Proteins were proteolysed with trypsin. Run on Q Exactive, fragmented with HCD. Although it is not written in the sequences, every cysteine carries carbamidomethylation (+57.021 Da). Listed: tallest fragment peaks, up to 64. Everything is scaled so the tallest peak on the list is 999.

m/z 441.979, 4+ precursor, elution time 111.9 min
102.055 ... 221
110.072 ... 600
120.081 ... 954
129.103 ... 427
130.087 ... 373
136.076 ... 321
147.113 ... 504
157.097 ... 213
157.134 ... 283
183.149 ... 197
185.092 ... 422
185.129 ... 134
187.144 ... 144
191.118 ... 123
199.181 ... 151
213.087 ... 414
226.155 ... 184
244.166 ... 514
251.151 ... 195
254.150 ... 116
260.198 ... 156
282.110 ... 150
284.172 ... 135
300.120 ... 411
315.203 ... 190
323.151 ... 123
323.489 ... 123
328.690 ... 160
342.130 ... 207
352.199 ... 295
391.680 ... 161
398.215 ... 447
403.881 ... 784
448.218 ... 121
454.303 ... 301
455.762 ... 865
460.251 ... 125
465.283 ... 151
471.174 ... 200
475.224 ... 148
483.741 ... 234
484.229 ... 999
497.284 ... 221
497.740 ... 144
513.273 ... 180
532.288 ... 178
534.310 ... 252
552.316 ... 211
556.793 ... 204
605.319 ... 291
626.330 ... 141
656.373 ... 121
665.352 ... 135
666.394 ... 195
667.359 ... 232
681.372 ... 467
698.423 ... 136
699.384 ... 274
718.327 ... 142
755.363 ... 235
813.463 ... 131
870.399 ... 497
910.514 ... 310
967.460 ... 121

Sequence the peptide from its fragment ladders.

The 4+ precursor ion, m/z 441.979, has neutral mass 1763.887 Da.

With water plus a proton (19.018) as the starting point, the y ladder from the C-terminus reads:
y1 147.113: +128.095 = K
y2 284.172: +137.059 = H
y? 398.215: +114.043 = a mass that would fit N, or G + G
y? 497.284: +99.069 = V
y? 626.330: +129.046 = E
y? 755.363: +129.033 = E
y? 870.399: +115.036 = D
Gap between the last y ion and the whole peptide (MH+): 894.50 = an open gap

From a start of one proton (1.007), the b ions read from the N-terminal end:
b? 352.199: +351.192 = an open gap
b? 465.283: +113.084 = L/I
b? 552.316: +87.033 = S
b? 699.384: +147.068 = F

The complement of y 870.399 lies 196.12 from b 699.384: a gap, perhaps P + V

So far the sequence reads (351.192 Da)LSF(196.12 Da)DEEV(114.043 Da)HK, with masses in place of the unread parts. L is written for L/I.

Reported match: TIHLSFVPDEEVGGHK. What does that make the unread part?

351.192: TIH, 351.191 by calculation
196.12: VP, 196.121 by calculation
114.043: GG, 114.043 by calculation
Its calculated mass is 1763.884 Da, and the precursor gives 1763.887.

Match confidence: near certain
Ion assignments: immonium E (102.055), immonium H (110.072), immonium F (120.081), y1-H2O (129.103), y1-NH3 (130.087), y1 (147.113), internal VG (157.097), internal PD-CO (185.092), a2 (187.144), internal PD (213.087), internal IH (251.151), y2 (284.172), y9(3+) (323.151), y9(3+) isotope (323.489), internal PDE (342.130), b3 (352.199), y4 (398.215), b4 (465.283), internal PDEE (471.174), y9-H2O(2+) (475.224), y9(2+) (484.229), y5 (497.284), b5-H2O (534.310), b5 (552.316), y6 (626.330), b6-H2O (681.372), b6 (699.384), y7 (755.363), y8 (870.399)
Likely also present: LPSDPFTHLAPK (3+), giving y2 (244.166), y3 (315.203), y6 (666.394), y7 (813.463), y8 (910.514)